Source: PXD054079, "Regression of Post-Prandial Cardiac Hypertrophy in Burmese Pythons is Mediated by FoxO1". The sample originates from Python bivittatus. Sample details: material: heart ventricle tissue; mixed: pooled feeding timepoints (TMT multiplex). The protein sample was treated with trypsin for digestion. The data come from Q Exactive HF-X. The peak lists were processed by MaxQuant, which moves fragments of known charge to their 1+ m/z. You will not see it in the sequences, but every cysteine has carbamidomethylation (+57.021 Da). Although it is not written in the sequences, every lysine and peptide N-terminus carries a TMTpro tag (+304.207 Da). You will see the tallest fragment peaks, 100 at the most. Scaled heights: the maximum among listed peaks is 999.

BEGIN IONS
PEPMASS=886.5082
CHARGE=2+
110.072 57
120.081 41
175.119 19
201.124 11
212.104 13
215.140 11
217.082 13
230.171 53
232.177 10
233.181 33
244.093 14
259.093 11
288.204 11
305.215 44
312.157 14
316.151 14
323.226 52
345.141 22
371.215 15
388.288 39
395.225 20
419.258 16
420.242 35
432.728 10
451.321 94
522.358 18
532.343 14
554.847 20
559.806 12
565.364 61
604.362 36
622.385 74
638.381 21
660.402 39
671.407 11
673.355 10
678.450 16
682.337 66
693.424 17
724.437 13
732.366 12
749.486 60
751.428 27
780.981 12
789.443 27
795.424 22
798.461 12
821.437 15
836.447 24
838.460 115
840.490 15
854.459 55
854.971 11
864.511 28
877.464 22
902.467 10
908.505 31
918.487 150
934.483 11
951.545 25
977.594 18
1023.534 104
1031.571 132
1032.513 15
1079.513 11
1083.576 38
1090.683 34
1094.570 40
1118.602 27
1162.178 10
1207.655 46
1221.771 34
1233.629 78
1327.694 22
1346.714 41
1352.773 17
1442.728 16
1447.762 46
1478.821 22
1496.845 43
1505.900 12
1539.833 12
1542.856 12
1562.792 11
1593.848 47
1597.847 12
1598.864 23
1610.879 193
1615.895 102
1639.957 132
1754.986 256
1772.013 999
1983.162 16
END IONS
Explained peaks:
imm(F): 120.081
intact tag: 305.215
b1: 420.242
y2: 565.364
y3: 678.450
b3: 682.337
y4: 749.486
b4: 795.424
y5: 864.511
b5: 908.505
y6: 977.594
b6: 1023.534
y7: 1090.683
b7: 1094.570
b8: 1207.655
y9: 1352.773
b9: 1639.957
precursor: 1772.013
Peptide matches:
  DFDLLDALKN 99%
Modified residues: only the fixed ones
Elemental formula: C68[13C]14H132N14[15N]4O24
Monoisotopic mass: 1771.0013 Da
Precursor mass error: +0.3 ppm
Taxon: Python bivittatus
Measured neutral mass: 1771.002 Da